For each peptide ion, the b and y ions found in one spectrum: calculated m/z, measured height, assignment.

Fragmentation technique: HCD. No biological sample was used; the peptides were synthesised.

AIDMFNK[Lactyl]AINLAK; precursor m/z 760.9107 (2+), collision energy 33
147.113[15] (y1); 185.128[37] (b2); 218.150[23] (y2); 300.155[100] (b3); 331.234[13] (y3); 431.196[4] (b4)
445.277[39] (y4); 472.282[2] (y8^2); 545.816[3] (y9^2); 558.361[25] (y5); 578.264[3] (b5); 629.398[42] (y6)
829.514[25] (y7); 892.423[8] (b7); 943.557[46] (y8); 963.460[2] (b8); 1090.625[42] (y9); 1221.666[15] (y10)
1303.672[2] (b11); 1336.693[35] (y11)

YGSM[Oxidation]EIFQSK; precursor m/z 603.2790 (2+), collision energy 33
147.113[44] (y1); 221.092[83] (b2); 234.145[94] (y2); 308.124[22] (b3); 493.237[3] (y8^2); 509.272[6] (y4)
751.398[4] (y6); 985.466[100] (y8); 1042.487[6] (y9)

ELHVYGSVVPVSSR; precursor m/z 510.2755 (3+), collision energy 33
175.119[15] (y1); 240.134[2] (b4^2); 243.134[1] (b2); 262.151[2] (y2); 273.156[29] (y5^2); 349.183[17] (y3)
380.193[16] (b3); 448.251[15] (y4); 479.261[16] (b4); 545.304[100] (y5); 642.325[7] (b5); 644.373[5] (y6)
699.346[5] (b6); 786.378[14] (b7); 885.446[10] (b8)

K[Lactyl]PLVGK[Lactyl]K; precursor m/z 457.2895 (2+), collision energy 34
147.113[13] (y1); 298.176[15] (b2); 347.229[14] (y2); 357.231[31] (y6^2); 404.250[55] (y3); 411.260[27] (b3)
503.319[58] (y4); 510.329[5] (b4); 567.350[11] (b5); 616.403[47] (y5); 713.456[100] (y6); 767.466[1] (b6)

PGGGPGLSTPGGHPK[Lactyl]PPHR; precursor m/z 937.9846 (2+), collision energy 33
155.081[3] (b2); 175.119[15] (y1); 212.103[5] (b3); 269.124[12] (b4); 366.177[3] (b5); 409.231[7] (y3)
423.199[9] (b6); 506.283[69] (y4); 536.283[16] (b7); 576.307[7] (y10^2); 623.315[7] (b8); 626.831[3] (y11^2)
670.347[3] (y12^2); 724.362[6] (b9); 803.452[63] (y6); 803.926[10] (y15^2); 832.437[4] (y16^2); 860.948[6] (y17^2)
889.458[4] (y18^2); 940.511[8] (y7); 997.533[5] (y8); 1054.554[9] (y9); 1072.517[23] (b13); 1151.607[100] (y10)
1169.570[2] (b14); 1252.655[20] (y11); 1339.687[44] (y12); 1369.686[17] (b15); 1452.771[5] (y13); 1509.792[7] (y14)
1606.845[5] (y15)

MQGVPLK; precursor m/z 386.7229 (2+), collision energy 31
147.113[34] (y1); 260.106[26] (b2); 260.197[7] (y2); 317.128[12] (b3); 321.203[3] (y6^2); 357.250[100] (y3)
416.196[3] (b4); 456.318[3] (y4); 513.249[1] (b5); 513.340[74] (y5); 626.333[1] (b6); 641.398[29] (y6)

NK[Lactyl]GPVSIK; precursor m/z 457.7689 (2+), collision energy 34
147.113[32] (y1); 260.197[14] (y2); 272.179[1] (y5^2); 315.166[42] (b2); 347.229[48] (y3); 372.188[7] (b3)
400.747[7] (y7^2); 446.297[3] (y4); 469.241[2] (b4); 543.350[33] (y5); 568.309[2] (b5); 600.372[100] (y6)
655.341[1] (b6); 800.488[10] (y7)